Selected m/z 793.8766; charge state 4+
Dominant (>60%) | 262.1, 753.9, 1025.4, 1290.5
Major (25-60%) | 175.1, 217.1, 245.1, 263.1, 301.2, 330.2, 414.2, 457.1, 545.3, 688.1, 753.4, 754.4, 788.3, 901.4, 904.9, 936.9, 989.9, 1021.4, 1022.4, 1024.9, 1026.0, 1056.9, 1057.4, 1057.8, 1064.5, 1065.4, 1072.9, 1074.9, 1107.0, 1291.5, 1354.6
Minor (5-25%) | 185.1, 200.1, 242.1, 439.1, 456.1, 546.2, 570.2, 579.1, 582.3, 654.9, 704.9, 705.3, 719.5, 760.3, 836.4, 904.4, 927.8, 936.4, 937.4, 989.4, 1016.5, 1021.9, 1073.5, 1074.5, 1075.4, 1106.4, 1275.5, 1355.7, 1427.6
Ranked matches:
1. FNIQETDLVAGIHC(cam)M(ox)HPEYIQDQLER, probability 99%
Modifications: carbamidomethylation on C14 and oxidation on M15 | Formula: C137H210N38O45S2 | Precursor error: +0.6 ppm | Share of listed intensity explained: 33% | Bonds covered: 13 of 25 | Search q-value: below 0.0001 | From protein: Aldo/keto reductase (Tery_2756, Q110Y5) | Protein positions: 131-156 | Species: Trichodesmium erythraeum | Residues the ladder does not order: F1-N2, I3-L8, G11-I12, C14-M15, P17-E18, Q21-D22, Q23-E25
Explained peaks:
175.1 y1
245.1 b2-17
262.1 b2
545.3 y4
579.1 y13^3
705.3 a6 or y17^3
788.3 y6
901.4 y7
936.9 y14^2
1021.4 y16^2
1057.4 y17^2
1064.5 y8
1065.4 y8+i
1107.0 y18^2
1290.5 y10
1291.5 y10+i
1427.6 y11

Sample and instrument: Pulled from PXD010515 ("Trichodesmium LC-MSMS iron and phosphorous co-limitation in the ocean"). Taxonomy: Trichodesmium erythraeum IMS101. The proteins underwent trypsin digestion. For these measurements the instrument was Orbitrap Fusion. Fragment masses are of low resolution, good to about 0.5 m/z.